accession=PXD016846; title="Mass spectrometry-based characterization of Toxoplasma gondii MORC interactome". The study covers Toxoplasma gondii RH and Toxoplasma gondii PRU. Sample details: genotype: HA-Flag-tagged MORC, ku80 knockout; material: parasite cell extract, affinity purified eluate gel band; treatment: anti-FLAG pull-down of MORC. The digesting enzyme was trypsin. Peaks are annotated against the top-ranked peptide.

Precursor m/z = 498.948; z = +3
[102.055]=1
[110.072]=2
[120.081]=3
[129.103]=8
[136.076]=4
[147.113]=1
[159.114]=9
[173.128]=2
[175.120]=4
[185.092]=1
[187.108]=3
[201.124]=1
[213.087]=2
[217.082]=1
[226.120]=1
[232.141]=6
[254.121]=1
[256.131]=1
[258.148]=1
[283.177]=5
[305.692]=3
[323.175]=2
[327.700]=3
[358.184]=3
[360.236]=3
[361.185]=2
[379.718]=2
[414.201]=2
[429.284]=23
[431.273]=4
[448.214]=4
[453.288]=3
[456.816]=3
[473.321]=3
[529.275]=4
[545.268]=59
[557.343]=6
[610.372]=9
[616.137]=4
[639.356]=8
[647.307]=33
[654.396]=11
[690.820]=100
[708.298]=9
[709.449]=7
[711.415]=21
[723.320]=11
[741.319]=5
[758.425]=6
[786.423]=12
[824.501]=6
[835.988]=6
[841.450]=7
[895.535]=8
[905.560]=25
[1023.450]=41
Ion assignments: 129.103 y1-18; 147.113 y1; 159.114 a2; 187.108 b2; 256.131 b3-18; 327.700 y7^2; 429.284 y4; 557.343 y6; 654.396 y7; 711.415 y8; 824.501 y9; 841.450 b10; 895.535 y10
Assignment: SVSPSAAALGPGAPGKK, probability 0.99
PTMs: none | Formula: C65H111N19O21 | Explained intensity: 21%